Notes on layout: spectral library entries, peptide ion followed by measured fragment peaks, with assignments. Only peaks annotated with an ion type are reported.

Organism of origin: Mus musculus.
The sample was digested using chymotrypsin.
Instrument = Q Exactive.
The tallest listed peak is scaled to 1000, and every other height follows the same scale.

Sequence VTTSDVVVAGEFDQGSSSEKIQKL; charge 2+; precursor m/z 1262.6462
260.196; 154 (y2+)
302.138; 128 (int SDV)
304.114; 167 (int TSD)
388.257; 115 (y3+)
401.203; 129 (int SDVV)
403.183; 158 (int TSDV)
405.162; 211 (int TTSD)
486.220; 386 (b5-H2O+)
504.230; 721 (b5+)
575.302; 174 (a6+)
585.288; 597 (b6-H2O+)
603.298; 875 (b6+)
629.435; 200 (y5+)
684.356; 328 (b7-H2O+)
702.366; 563 (b7+)
783.425; 118 (b8-H2O+)
801.440; 169 (b8+)
845.504; 110 (y7+)
1076.593; 202 (y10+)
1187.631; 166 (y11-NH3+)
1204.656; 334 (y11+)
1254.146; 148 (p-NH3++)
1319.682; 218 (y12+)
1466.751; 291 (y13+)
1595.797; 161 (y14+)
1652.821; 788 (y15+)
1723.856; 1000 (y16+)
1822.924; 661 (y17+)
1922.000; 321 (y18+)
Match confidence: confident